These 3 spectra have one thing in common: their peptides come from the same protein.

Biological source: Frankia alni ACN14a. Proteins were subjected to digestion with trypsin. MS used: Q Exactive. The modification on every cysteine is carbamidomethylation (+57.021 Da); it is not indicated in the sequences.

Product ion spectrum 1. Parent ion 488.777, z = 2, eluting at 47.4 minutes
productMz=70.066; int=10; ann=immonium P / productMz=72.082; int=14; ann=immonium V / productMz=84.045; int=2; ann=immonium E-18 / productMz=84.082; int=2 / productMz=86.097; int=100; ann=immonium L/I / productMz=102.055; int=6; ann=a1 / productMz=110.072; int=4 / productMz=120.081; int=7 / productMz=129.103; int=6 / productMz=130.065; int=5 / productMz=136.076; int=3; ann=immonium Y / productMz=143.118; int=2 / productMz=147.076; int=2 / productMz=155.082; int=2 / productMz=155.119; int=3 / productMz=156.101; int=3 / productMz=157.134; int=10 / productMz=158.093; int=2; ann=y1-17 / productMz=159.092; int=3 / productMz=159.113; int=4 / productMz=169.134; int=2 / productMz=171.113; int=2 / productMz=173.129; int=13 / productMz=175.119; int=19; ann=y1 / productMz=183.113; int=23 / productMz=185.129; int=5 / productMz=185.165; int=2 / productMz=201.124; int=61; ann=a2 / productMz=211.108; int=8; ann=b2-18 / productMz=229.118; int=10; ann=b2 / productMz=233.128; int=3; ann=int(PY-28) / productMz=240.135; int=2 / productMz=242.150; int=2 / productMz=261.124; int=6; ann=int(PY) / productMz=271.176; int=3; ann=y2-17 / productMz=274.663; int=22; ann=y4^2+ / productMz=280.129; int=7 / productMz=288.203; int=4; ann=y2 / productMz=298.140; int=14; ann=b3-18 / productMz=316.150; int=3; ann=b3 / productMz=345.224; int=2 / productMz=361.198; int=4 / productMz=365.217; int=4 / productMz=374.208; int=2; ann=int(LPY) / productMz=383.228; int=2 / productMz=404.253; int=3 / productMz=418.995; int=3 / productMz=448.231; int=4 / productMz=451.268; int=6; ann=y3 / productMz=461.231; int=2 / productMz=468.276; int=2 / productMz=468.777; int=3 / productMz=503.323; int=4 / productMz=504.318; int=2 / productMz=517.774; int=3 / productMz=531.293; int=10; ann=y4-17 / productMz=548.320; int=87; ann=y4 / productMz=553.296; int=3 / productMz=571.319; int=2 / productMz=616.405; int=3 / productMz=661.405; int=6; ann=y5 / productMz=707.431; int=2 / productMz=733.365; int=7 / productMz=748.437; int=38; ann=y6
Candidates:
- EVSLPYLR 99%
Probably mixed in: RYAGIGDIIVGTVK [z=3] - y4 404.253, b4 448.231, y5 503.323, y6 616.405, b7 733.365

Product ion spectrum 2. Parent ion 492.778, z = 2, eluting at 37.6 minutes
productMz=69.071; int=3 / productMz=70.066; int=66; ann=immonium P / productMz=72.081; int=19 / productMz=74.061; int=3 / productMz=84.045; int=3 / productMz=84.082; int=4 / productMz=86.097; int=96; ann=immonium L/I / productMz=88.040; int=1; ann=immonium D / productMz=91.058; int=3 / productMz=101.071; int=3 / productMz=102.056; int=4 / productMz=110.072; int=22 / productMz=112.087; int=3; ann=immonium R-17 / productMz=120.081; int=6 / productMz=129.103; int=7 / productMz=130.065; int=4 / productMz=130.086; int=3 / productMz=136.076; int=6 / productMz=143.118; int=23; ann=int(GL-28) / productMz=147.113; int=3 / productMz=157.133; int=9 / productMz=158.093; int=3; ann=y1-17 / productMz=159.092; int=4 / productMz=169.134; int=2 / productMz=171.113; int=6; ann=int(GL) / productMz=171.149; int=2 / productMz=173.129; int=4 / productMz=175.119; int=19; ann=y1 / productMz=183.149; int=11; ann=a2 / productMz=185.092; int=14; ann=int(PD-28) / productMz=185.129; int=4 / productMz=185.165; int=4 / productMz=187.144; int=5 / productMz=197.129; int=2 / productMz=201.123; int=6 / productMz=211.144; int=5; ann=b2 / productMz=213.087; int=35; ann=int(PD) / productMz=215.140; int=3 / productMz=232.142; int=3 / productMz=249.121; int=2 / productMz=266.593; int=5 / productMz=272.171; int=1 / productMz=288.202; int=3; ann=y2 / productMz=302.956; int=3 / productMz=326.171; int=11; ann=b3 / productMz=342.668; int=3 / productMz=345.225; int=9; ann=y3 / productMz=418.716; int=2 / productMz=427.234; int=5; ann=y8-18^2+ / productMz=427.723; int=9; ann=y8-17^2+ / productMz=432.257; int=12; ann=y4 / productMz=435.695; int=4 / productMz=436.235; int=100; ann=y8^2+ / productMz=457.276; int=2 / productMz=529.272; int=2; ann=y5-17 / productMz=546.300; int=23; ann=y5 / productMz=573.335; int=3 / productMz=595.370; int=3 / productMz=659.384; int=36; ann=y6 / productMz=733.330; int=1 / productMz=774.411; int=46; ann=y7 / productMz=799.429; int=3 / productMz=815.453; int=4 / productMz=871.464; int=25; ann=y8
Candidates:
- IPDLNSGLR 99%

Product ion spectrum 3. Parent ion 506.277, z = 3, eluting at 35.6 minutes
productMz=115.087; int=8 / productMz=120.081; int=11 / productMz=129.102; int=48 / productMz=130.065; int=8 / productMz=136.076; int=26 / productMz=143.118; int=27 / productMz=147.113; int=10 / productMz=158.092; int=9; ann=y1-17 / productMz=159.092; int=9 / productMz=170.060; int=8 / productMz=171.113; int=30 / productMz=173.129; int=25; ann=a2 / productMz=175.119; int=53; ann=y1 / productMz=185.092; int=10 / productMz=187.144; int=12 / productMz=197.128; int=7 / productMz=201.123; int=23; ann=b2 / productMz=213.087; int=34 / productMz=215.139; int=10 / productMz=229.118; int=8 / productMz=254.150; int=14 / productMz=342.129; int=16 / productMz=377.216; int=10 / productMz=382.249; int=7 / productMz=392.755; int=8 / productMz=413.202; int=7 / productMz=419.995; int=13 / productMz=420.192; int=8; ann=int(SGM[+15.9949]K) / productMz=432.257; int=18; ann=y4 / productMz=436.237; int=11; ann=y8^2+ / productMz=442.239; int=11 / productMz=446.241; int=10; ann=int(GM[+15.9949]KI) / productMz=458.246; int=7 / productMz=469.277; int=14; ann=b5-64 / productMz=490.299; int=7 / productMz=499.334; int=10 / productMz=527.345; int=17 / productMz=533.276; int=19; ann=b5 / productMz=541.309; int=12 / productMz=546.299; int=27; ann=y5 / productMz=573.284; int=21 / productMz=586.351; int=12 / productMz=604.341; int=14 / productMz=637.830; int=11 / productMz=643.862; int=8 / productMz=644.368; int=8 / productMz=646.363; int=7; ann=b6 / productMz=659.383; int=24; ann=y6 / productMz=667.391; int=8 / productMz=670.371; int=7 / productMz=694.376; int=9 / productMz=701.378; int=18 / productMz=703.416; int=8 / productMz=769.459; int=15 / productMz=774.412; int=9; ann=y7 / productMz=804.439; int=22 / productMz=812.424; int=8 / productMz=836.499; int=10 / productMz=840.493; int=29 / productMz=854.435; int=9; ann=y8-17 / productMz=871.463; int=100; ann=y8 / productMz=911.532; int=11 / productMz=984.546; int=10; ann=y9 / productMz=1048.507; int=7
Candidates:
- LSGM[+15.9949]KIPDLNSGLR 99%

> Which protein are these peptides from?
Glycosyl transferase (FRAAL1248, Q0RRB1).

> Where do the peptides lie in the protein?
LSGMKIPDLNSGLR (180-193), IPDLNSGLR (185-193), EVSLPYLR (198-205).

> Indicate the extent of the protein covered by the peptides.
The sequence coverage is 22 of 327 residues, equal to 7%.